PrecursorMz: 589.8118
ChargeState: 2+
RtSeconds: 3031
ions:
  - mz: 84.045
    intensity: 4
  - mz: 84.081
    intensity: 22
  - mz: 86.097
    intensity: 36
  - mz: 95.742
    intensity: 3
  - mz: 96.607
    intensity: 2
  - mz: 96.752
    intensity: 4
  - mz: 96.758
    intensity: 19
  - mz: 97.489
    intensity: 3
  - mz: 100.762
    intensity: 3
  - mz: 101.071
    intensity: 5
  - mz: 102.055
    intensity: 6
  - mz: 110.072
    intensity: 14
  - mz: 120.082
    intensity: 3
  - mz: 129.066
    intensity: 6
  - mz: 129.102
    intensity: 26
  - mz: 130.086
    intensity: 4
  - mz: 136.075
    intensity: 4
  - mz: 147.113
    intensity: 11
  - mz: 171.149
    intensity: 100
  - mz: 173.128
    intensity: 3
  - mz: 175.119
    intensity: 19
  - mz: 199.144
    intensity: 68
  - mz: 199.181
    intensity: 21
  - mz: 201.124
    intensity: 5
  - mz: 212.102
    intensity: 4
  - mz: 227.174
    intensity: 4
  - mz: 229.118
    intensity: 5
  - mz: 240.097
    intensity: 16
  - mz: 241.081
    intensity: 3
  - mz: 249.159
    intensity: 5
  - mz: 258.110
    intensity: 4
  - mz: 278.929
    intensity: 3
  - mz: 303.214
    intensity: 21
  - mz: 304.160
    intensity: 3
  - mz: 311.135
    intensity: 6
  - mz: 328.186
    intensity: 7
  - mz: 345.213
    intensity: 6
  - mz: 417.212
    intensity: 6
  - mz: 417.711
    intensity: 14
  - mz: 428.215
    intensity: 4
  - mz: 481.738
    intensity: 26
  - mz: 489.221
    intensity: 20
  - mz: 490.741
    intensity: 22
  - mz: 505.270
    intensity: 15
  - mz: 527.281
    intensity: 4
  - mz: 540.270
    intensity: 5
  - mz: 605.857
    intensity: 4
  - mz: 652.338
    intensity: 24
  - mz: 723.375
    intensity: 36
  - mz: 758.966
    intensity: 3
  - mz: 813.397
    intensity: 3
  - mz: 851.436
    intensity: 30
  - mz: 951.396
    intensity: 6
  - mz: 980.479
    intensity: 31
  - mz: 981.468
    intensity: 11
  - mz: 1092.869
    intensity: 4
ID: VVEQAFSDRK
Chance of being right: 99%
Not ruled out: none
Mods: none
Calculated monoisotopic mass: 1177.6091 Da
Share of listed intensity explained: 70%
Bond coverage: 8 of 9
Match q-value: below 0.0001
Source protein: ODAD1 central coiled coil region domain-containing protein (TRIADDRAFT_53420, B3RP65)
Residues: 63-72
Order taken from the database: S7-D8
Explained peaks: 84.045 [E-H2O immonium]; 84.081 [K-NH3 immonium]; 101.071 [Q immonium]; 102.055 [E immonium]; 120.082 [F immonium]; 129.102 [y1-H2O]; 130.086 [y1-NH3]; 147.113 [y1]; 171.149 [a2]; 199.144 [b2]; 201.124 [int(VE-CO)]; 229.118 [int(VE)]; 240.097 [int(EQ-H2O)]; 258.110 [int(EQ)]; 303.214 [y2]; 328.186 [b3]; 417.212 [y7-H2O^2]; 417.711 [y7-NH3^2]; 428.215 [int(VEQA)]; 481.738 [y8-H2O^2]; 490.741 [y8^2]; 505.270 [y4]; 527.281 [b5]; 540.270 [y9^2]; 652.338 [y5]; 723.375 [y6]; 851.436 [y7]; 980.479 [y8]

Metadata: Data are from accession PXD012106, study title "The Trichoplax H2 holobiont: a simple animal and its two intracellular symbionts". Organism: Trichoplax sp. H2. Sample conditions: material: whole animals. The peptides come from proteins digested with trypsin. MS2 spectra: HCD, acquired on Q Exactive.